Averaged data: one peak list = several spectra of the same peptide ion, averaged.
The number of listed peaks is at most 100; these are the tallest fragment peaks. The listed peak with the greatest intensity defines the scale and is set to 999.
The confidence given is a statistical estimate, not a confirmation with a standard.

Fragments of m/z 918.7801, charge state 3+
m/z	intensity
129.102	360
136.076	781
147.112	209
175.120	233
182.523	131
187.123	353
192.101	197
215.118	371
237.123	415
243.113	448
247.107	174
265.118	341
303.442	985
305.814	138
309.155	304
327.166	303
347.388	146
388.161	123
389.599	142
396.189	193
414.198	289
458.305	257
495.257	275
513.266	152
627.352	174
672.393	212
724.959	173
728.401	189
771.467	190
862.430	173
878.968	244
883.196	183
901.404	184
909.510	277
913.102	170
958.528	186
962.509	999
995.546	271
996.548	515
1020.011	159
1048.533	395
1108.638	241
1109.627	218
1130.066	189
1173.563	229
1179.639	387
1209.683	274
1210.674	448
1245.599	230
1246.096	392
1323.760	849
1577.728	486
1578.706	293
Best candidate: YTGSSYGDPAN[Deamidated]SFKVGSYTVVDALVR - highly likely, 90%
Mods: deamidation on N11 | Calculated mass: 2753.3184 Da | Matched intensity: 35% | Bonds covered: 11 of 25 | From protein: Ferrichrome outer membrane transporter/phage receptor (fhuA, P06971) | Taxon: Escherichia coli | Residues whose order the peaks leave open: Y1-T2, G3-S4, P9-V15, G16-T19, V21-D22, A23-V25
Peak identities: y18^2+ 962.509, immonium Y 136.076, a2 237.123, y20^2+ 1048.533, y24^2+ iso1 1246.096, y11 1179.639, b2 265.118, y4 458.305, y1 175.120, y24^2+ 1245.599, y22^2+ 1173.563, y6 672.393, y7 771.467, y21^2+ 1130.066, b2-H2O 247.107, precursor-NH3^3+ 913.102, y19^2+ 1020.011

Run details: The sample was taken from Escherichia coli. Fragmentation | HCD.